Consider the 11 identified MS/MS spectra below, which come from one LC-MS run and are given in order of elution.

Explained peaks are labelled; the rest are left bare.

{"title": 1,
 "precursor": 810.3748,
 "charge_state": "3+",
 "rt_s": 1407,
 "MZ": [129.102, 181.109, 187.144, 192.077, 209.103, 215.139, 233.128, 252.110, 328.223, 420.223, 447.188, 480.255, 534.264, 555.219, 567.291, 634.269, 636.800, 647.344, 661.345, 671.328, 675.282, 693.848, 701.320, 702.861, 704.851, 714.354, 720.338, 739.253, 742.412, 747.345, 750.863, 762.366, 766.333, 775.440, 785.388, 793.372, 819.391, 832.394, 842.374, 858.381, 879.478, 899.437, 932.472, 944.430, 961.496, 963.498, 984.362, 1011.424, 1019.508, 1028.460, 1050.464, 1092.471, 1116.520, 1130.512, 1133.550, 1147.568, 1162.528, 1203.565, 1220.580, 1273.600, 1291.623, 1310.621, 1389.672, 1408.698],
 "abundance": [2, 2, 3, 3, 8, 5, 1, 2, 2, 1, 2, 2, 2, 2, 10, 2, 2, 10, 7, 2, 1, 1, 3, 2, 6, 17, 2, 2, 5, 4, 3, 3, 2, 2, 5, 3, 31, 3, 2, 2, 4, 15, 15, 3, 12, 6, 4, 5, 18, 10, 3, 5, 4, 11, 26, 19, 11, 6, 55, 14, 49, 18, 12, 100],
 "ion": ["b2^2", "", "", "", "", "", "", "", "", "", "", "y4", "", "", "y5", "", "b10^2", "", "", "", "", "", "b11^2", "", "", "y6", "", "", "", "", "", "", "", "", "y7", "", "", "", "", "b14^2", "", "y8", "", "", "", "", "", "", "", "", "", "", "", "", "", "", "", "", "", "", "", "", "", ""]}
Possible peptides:
  KKELQEEEEEEENAFSFTGR (confidence 90%)

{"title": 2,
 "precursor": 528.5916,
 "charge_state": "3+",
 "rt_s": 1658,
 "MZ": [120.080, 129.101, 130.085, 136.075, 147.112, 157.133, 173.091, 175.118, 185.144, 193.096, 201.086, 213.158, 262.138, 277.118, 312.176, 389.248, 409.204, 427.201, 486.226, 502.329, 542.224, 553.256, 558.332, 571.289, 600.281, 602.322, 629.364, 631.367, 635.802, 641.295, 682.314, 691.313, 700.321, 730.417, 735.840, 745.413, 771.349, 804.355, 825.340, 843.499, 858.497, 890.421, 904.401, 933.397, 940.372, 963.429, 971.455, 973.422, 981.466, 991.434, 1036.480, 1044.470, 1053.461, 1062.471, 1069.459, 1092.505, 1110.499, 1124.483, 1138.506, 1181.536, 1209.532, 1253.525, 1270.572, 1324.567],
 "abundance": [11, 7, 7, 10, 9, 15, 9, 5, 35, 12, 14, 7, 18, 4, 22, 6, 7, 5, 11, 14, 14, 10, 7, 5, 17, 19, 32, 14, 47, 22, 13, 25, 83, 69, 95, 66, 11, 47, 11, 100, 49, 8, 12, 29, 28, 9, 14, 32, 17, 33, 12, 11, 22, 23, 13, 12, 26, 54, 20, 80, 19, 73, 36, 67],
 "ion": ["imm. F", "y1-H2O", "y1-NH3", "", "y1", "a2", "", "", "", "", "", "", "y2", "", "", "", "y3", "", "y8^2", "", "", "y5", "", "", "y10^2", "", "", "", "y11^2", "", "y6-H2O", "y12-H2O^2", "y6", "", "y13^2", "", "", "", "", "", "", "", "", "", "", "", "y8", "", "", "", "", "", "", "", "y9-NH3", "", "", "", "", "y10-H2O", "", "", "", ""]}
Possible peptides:
  LAEAIDRDFGSFDK (confidence 99%)

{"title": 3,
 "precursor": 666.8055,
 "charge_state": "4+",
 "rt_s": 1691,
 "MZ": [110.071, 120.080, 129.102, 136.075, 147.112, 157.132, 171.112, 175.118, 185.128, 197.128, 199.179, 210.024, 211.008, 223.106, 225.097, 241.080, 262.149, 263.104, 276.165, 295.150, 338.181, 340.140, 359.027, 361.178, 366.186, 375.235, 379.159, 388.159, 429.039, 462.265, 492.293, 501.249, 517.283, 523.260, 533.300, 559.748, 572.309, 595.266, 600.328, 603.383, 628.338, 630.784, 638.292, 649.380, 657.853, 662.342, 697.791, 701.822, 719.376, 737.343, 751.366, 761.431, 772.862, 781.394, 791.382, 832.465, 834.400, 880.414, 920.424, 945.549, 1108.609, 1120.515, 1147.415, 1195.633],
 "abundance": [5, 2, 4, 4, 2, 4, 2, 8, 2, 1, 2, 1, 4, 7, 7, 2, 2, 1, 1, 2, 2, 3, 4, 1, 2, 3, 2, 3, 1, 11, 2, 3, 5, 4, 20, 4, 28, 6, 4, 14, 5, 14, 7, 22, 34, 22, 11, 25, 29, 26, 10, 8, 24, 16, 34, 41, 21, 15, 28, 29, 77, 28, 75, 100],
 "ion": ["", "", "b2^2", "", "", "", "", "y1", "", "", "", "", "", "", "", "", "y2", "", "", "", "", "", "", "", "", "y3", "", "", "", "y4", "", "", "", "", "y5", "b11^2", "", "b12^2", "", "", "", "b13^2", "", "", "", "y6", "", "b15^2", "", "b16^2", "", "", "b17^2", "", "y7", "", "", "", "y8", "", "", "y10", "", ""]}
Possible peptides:
  KKESGASDDEAAAAAAAAEEEEASLSR (confidence 99%)
Another precursor seems to contribute: HSYLANLPYVR (2+, m/z 666.85): b2 at 225.097, b3 at 388.159, y6 at 761.431, y7 at 832.465, y8 at 945.549, y9 at 1108.609, y10 at 1195.633

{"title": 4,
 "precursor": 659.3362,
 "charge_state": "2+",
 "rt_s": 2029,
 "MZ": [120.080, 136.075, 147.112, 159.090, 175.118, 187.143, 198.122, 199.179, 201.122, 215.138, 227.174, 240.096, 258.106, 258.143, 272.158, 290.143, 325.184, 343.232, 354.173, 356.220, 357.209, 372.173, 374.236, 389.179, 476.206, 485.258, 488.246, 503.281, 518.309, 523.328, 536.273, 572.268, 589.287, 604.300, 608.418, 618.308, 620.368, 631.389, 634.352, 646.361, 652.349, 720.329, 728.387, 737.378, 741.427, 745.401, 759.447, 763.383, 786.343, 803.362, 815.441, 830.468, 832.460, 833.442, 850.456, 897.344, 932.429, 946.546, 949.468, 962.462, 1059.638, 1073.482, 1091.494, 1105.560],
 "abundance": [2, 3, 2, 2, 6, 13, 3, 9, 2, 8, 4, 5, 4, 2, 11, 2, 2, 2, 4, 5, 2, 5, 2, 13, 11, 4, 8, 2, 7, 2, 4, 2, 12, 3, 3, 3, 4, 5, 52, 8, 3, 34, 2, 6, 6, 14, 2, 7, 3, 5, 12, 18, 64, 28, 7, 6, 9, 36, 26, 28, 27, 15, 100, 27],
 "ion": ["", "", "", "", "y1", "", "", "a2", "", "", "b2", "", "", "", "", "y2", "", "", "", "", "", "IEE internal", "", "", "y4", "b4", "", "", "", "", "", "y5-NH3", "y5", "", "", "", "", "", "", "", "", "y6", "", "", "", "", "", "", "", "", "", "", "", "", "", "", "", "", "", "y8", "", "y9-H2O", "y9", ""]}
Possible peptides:
  LIEEIMIGEDR (confidence 99%)

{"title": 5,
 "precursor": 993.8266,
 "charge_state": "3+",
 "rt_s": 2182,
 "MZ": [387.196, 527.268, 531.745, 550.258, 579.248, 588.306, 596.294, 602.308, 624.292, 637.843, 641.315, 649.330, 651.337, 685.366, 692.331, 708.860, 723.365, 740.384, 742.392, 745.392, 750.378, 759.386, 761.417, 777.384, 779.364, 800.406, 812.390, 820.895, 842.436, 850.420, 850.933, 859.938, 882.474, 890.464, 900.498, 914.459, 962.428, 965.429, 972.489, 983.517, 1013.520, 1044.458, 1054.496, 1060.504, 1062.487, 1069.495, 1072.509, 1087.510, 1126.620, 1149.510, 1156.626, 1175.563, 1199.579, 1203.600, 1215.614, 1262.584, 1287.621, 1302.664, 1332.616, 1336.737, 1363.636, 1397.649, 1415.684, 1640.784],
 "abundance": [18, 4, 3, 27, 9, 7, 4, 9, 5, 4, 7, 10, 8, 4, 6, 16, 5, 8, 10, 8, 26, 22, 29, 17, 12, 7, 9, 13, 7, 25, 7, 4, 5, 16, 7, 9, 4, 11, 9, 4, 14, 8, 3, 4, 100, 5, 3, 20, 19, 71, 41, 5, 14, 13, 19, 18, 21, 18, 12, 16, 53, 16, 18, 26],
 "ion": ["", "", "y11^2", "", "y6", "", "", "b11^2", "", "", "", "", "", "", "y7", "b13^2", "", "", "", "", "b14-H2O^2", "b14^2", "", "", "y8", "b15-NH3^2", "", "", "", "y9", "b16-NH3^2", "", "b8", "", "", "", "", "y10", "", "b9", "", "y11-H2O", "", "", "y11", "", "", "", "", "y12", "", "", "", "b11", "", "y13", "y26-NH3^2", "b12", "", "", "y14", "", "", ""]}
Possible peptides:
  KLFDLAGHTGYVNTVTISPDASLC[+57.0215]ASGGK (confidence 99%)

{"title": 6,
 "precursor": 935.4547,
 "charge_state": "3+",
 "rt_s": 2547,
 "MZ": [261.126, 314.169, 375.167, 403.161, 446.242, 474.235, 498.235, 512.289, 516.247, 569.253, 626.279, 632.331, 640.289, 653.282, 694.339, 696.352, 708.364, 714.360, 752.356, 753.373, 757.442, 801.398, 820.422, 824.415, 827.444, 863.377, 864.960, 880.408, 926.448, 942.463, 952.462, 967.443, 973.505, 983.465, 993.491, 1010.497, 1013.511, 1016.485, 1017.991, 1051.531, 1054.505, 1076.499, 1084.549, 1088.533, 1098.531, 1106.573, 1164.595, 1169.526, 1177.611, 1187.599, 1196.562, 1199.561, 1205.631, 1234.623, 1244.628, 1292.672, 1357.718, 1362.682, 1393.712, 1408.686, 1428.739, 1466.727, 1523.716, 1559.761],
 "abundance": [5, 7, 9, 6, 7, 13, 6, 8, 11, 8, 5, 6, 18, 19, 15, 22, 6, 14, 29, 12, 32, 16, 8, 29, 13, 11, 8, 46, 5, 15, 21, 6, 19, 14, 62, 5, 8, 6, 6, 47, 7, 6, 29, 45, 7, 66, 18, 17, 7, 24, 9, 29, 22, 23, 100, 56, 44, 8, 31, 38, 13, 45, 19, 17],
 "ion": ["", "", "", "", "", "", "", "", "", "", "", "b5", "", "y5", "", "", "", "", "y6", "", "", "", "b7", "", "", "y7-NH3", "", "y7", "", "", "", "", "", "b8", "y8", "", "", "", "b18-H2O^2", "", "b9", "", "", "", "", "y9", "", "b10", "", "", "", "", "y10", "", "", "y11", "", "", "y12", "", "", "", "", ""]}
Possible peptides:
  KEQVFSTYADNQTSVLIQVYEGER (confidence 99%)

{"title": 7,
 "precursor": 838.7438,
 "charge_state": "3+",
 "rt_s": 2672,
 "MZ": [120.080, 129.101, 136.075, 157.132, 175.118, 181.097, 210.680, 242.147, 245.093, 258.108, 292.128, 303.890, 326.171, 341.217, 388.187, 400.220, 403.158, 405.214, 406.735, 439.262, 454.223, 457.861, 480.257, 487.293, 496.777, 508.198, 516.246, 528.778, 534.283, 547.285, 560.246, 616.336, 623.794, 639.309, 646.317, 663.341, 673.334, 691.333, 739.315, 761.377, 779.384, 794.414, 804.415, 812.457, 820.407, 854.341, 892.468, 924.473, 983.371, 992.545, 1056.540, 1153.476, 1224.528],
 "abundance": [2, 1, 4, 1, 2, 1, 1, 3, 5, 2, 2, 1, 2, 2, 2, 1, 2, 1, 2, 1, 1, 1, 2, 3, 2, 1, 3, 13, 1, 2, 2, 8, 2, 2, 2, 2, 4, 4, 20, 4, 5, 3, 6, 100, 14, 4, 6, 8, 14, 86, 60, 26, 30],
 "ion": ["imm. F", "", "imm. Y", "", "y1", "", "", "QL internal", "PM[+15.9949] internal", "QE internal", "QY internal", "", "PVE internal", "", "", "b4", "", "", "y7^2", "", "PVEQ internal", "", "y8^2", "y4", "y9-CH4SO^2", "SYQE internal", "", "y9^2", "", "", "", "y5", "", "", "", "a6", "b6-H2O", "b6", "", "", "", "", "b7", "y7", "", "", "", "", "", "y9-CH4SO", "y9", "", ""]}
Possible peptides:
  LSAQQYLFSYQEPM[+15.9949]PVEQLAR (confidence 90%)

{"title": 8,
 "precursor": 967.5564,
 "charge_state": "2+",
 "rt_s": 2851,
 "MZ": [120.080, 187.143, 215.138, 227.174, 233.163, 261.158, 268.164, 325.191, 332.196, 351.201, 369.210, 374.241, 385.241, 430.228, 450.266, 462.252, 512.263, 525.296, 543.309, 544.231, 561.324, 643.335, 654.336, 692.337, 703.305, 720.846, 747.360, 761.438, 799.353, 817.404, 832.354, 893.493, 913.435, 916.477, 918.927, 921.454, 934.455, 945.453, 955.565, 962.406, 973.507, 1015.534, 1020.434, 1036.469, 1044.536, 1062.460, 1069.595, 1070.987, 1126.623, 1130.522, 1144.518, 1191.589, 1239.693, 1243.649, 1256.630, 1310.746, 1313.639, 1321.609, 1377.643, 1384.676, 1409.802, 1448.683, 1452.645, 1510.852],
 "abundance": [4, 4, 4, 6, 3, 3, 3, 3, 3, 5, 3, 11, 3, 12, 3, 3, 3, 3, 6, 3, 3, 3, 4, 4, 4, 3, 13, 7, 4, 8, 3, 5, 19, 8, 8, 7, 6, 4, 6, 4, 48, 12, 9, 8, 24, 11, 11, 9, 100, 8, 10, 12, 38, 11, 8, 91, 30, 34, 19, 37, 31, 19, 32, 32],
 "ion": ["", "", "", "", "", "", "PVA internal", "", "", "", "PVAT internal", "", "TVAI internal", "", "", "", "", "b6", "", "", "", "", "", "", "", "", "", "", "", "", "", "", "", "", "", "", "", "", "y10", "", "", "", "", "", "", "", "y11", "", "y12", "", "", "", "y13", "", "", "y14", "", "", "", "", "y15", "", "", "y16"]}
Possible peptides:
  GVPVATVAIGNAANAGLLAVR (confidence 90%)

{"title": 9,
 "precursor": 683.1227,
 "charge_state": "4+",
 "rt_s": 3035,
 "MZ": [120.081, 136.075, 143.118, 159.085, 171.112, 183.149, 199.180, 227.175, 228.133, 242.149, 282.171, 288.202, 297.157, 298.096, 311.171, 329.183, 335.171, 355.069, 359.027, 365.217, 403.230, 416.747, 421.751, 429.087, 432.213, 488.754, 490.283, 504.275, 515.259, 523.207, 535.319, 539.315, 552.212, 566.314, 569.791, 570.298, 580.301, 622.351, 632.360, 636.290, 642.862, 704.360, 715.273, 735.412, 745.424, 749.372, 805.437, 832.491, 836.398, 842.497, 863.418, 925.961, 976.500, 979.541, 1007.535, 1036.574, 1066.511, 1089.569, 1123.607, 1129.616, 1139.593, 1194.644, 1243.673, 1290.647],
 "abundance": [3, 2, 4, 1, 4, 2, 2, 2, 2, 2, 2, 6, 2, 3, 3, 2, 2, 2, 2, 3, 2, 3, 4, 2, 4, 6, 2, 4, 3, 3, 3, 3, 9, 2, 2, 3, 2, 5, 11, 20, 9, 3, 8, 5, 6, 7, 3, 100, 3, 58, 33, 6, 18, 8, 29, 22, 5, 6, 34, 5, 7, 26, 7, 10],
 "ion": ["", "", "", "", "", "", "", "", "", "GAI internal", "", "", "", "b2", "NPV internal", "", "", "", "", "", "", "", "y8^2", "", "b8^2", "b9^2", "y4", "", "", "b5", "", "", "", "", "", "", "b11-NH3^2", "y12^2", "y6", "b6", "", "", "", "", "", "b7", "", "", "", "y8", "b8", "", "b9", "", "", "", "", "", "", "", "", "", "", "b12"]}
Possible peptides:
  HC[+57.0215]PGAILNIISNPVNSTVPIAAETLK (confidence 90%)

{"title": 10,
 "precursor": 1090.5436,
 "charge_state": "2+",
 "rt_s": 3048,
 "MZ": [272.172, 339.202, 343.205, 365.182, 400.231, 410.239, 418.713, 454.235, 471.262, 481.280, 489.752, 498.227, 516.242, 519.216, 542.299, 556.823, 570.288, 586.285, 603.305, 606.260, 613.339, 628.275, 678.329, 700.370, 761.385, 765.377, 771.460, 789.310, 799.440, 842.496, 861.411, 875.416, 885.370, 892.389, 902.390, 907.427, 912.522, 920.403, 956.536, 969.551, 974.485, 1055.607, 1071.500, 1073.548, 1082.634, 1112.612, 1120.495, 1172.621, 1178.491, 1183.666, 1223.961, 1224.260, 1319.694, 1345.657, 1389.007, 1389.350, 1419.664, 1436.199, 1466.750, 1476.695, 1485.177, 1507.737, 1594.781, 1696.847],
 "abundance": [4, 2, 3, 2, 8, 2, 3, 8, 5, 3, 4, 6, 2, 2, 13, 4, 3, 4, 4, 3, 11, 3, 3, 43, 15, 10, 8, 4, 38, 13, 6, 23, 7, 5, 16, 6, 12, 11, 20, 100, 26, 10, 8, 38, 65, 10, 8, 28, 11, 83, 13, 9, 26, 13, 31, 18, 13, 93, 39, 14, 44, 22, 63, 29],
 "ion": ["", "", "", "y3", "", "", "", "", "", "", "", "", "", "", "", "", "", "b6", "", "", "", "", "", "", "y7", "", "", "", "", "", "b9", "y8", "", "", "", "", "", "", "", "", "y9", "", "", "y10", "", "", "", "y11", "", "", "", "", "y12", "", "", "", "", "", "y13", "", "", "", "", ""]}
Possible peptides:
  AVANETGAFFVVVNGPEIMSK (confidence 90%)

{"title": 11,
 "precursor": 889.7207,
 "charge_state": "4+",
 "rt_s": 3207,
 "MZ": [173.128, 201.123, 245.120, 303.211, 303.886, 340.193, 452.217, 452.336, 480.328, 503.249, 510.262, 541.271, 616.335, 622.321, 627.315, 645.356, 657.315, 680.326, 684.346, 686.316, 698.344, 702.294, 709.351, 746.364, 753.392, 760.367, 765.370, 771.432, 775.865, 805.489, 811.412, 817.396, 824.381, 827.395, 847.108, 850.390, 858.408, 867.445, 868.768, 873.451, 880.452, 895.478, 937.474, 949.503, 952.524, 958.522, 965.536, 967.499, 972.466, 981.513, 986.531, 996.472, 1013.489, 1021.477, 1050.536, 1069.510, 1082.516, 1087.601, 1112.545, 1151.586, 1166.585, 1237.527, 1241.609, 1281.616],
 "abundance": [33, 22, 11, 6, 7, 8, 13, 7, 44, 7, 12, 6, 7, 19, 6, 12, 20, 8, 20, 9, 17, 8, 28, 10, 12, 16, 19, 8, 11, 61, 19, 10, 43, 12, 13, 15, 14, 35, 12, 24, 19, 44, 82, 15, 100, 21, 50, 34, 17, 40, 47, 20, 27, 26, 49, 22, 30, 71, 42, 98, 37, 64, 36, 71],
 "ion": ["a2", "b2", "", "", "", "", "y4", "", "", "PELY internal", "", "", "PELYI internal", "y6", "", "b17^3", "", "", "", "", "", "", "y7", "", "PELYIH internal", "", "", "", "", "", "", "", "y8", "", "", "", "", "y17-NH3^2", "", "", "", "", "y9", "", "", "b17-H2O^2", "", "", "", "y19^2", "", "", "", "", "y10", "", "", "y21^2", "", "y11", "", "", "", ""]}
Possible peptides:
  SLLDSNPELYIHIVPNKAEGTLTLIDSGIGM[+15.9949]TK (confidence 90%)

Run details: Species: Polytomella sp. SAG 198.80. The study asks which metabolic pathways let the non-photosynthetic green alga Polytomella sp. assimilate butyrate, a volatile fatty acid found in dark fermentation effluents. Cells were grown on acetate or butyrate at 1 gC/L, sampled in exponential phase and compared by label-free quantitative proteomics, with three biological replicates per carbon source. Total cell proteins stacked in 12% SDS-PAGE, in-gel trypsin digestion; nanoLC-MS/MS on Ultimate 3000 RSLCnano with C18 column (80 min gradient) and Q Exactive HF; label-free MS1 quantification. The proteins underwent trypsin digestion. Note that the instrument was Q Exactive HF.